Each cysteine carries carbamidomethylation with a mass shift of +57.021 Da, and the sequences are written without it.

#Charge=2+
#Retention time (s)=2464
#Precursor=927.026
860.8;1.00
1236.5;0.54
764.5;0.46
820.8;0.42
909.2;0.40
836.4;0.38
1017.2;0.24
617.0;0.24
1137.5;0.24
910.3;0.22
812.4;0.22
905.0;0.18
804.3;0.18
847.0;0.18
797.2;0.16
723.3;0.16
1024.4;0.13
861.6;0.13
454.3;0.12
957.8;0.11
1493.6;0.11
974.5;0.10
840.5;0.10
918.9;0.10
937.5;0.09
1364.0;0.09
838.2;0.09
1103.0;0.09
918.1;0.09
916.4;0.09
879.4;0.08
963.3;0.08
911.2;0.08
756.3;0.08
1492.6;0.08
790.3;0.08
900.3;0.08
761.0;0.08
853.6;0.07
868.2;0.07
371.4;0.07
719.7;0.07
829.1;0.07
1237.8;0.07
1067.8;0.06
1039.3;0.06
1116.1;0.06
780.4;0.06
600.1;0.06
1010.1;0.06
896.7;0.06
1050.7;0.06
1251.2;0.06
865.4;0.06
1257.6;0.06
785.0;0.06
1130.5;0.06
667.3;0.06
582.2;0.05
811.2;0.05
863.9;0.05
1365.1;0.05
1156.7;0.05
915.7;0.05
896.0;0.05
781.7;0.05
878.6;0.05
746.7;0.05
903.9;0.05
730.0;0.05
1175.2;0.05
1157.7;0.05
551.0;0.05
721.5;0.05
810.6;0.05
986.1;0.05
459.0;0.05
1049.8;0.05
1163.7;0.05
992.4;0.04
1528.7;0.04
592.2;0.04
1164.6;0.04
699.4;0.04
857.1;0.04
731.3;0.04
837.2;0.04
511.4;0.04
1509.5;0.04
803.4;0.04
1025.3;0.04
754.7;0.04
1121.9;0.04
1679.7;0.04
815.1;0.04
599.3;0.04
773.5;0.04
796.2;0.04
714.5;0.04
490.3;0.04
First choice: LVLPDKAVTSLVQENIN
Confidence in the match: 99%
Mods: none | Molecular formula: C82H141N21O27 | Monoisotopic mass: 1852.0306 Da | Explained intensity: 42% | Protein match: DUF3472 domain-containing protein (Amuc_1603, B2ULN6) | Location: 278-294 | Neutral mass: 1852.037 Da | Residues whose order the peaks leave open: L1-V2, P4-V8, Q13-E14
Fragment annotation:
y5-17: 600.1
y5: 617.0
y14^2: 764.5
b15^2: 804.3
y7-18: 811.2
y15^2: 820.8
b8: 836.4
b16^2: 860.8
y8: 916.4
p-18^2: 918.1
b9: 937.5
y9: 1017.2
b10: 1024.4
b10 M+1: 1025.3
b11: 1137.5
b12: 1236.5
b14: 1493.6
y14-18: 1509.5

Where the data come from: Species sampled: Akkermansia muciniphila ATCC BAA-835. Digestion of the proteins employed trypsin. Fragment spectra were generated by CID and measured on LTQ Orbitrap. Fragment m/z values are accurate only to about 0.5.